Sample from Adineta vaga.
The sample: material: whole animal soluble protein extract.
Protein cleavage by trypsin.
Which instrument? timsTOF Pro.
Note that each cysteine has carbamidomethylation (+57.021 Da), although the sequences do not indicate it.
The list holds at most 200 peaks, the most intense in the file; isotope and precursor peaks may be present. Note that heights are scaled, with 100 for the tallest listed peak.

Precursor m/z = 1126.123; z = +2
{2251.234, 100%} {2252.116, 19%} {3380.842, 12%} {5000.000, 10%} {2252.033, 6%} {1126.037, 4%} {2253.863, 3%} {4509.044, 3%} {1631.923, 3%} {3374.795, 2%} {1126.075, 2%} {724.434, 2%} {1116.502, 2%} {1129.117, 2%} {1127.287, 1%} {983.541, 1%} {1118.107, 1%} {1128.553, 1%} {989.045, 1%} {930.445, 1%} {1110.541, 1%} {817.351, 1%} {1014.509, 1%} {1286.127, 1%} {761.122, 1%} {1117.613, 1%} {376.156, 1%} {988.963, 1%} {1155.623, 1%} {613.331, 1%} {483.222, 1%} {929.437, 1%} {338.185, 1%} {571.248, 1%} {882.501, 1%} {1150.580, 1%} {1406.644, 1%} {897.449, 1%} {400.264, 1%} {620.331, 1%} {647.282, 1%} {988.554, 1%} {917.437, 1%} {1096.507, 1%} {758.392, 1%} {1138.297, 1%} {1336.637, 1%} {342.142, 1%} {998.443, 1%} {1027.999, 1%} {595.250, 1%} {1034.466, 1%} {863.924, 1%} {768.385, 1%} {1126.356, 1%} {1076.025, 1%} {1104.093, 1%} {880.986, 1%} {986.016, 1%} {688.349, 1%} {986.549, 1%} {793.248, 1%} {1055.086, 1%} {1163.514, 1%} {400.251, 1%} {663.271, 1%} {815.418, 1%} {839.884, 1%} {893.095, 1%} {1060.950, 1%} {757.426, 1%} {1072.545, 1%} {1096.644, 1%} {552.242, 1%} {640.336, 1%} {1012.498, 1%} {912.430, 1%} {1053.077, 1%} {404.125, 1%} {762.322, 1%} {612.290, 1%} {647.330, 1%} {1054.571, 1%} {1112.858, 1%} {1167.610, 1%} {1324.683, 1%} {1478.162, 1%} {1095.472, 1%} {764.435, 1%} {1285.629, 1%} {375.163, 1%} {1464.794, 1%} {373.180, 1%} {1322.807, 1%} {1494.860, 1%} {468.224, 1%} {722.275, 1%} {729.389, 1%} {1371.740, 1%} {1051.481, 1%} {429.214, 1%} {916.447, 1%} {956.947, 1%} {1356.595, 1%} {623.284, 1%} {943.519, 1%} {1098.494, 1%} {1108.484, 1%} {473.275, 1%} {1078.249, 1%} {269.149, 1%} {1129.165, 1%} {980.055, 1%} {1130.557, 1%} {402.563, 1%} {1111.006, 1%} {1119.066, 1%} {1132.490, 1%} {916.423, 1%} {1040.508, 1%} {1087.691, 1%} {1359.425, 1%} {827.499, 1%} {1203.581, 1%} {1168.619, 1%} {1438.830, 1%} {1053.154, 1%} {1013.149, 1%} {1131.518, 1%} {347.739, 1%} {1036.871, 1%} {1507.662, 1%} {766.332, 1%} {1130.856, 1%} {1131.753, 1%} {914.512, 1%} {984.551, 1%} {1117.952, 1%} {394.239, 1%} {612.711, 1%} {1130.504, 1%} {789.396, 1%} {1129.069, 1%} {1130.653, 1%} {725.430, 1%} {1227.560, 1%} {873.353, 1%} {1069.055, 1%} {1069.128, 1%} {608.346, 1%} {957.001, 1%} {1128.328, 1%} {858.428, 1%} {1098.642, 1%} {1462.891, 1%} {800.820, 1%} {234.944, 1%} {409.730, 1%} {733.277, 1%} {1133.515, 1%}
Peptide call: YITLEHGDLILTGTPAGVGPVK (confidence 0.60)
Fragment ions: [(400.251, "y4"), (724.434, "y8"), (882.501, "y10"), (983.541, "y11"), (1096.644, "y12"), (1322.807, "y14"), (1494.860, "y16"), (1631.923, "y17"), (880.986, "y18++"), (620.331, "b5"), (929.437, "b8"), (1155.623, "b10"), (1053.077, "b21++"), (473.275, "b4-H2O"), (1117.613, "parent-NH3++"), (2251.234, "parent"), (984.551, "y11 isotope"), (1118.107, "parent-NH3++ isotope")]